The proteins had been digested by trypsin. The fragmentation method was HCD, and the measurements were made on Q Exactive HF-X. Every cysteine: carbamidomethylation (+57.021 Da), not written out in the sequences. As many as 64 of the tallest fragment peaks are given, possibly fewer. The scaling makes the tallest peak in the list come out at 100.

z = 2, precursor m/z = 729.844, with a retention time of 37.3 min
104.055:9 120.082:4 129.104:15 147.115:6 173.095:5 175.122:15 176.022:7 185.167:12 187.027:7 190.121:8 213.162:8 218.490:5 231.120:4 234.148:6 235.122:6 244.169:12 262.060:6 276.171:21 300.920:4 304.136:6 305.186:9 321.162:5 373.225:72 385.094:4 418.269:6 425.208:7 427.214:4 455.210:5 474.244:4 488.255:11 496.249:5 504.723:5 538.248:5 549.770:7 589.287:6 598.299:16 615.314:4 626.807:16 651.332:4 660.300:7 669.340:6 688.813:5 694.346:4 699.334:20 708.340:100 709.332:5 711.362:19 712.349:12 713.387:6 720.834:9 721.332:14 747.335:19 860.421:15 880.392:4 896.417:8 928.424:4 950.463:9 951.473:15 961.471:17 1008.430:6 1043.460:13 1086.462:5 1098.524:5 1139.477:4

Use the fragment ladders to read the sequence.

The precursor appears at m/z 729.844 with charge 2+; its neutral mass is 1457.673 Da.

y ladder (C-terminus first), start = water + proton (19.018):
y1 175.122: +156.104 = R
y2 276.171: +101.049 = T
y3 373.225: +97.054 = P
y4 488.255: +115.030 = D
y6 660.300: +172.045 = a mass that would fit D + G
y7 747.335: +87.035 = S
y8 860.421: +113.086 = L/I
y9 961.471: +101.050 = T
y10 1098.524: +137.053 = H
The last y ion falls 360.16 short of MH+, which corresponds to a gap that this step does not resolve

Take a proton (1.007) as the start and read the b series from the N-terminus:
b ion 712.349: +711.342 = a gap that this step does not resolve
b ion 1086.462: +374.113 = a gap that this step does not resolve
Remainder from the last b ion to MH+ minus water: 354.21 = a gap that this step does not resolve

What the steps support is (360.16 Da)HTLS(172.045 Da)DPTR; they leave the rest open. Each L may be isoleucine.

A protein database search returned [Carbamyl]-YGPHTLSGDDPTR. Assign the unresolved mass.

- [Carbamyl]-YGP: calculated 360.143, observed 360.16
- GD: calculated 172.048, observed 172.045
Whole peptide: calculated 1457.654 Da, measured 1457.673.

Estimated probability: 85%
Marked peaks:
175.12 → y1
276.17 → y2
373.23 → y3
488.26 → y4
549.77 → y10++
589.29 → y11-H2O++
598.30 → y11++
626.81 → y12++
660.30 → y6
694.35 → b6-H2O
712.35 → b6
720.83 → prec-H2O++
721.33 → prec-NH3++
747.34 → y7
860.42 → y8
961.47 → y9
1086.46 → b10
1098.52 → y10